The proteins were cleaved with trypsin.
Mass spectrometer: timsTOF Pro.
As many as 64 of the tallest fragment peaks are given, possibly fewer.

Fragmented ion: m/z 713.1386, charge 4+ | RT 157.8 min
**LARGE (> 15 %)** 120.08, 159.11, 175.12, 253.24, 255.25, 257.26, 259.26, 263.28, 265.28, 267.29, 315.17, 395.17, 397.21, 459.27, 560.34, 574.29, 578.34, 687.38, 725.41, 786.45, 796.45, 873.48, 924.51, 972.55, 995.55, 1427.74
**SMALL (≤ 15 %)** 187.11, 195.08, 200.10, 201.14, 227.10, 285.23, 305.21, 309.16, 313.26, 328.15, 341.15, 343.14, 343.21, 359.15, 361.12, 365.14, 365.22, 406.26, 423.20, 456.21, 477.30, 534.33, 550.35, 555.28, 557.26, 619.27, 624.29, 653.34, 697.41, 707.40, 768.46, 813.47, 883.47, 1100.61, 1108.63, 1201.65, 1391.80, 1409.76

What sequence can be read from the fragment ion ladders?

Precursor (4+) at m/z 713.1386: neutral mass 2848.525 Da.

y series (read from the C-terminus; start 19.018, water plus a proton):
y1 175.12: +156.10 = R
y(n) 459.27: +284.15 = a gap that may be Q + R (this step gives no order)
y(n) 574.29: +115.02 = D
y(n) 687.38: +113.09 = L/I
y(n) 786.45: +99.07 = V
y(n) 873.48: +87.03 = S
y(n) 972.55: +99.07 = V
y(n) 1100.61: +128.06 = Q
y(n) 1201.65: +101.04 = T
y(n) 1427.74: +226.09 = a gap that may be E + P (this step gives no order)
From the final y ion to the whole peptide (MH+): 1421.79 = a gap (residues unknown)

b ladder, starting at 1.007 for a proton, read from the N-terminus:
b1 406.26: +405.25 = T with the terminal +304.21
b2 477.30: +71.04 = A
b3 578.34: +101.04 = T
b4 725.41: +147.07 = F
b5 796.45: +71.04 = A
b6 924.51: +128.06 = Q
b7 995.55: +71.04 = A
b8 1108.63: +113.08 = L/I

b 1108.63 plus y 1427.74 differs from the neutral mass plus two protons by 314.17 = a gap (residues unknown)

These singly charged ions give only part of the sequence: [+304.2071]-TATFAQAL[gap 314.17][gap 226.09]TQVSVLD[gap 284.15]R. I and L are not distinguished.

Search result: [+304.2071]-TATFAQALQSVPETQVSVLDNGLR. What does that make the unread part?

Gap 314.17 -> QSV (314.159)
Gap 226.09 -> PE (226.095)
Gap 284.15 -> NGL (284.148)
Calculated mass 2848.526 Da; observed 2848.525 Da.

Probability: 99%
Annotation: Imm-F (120.08); internal SV-CO (159.11); y1 (175.12); internal SV (187.11); internal AQ (200.10); internal PE (227.10); internal QSV (315.17); internal PET (328.15); b1 (406.26); internal PETQ (456.21); y4 (459.27); b2 (477.30); a3 (550.35); y5-NH3 (557.26); b3-H2O (560.34); y5 (574.29); b3 (578.34); y6 (687.38); b4-H2O (707.40); b4 (725.41); a5 (768.46); y7 (786.45); b5 (796.45); y8 (873.48); b6 (924.51); y9 (972.55); b7 (995.55); y10 (1100.61); b8 (1108.63); y11 (1201.65); y13 (1427.74)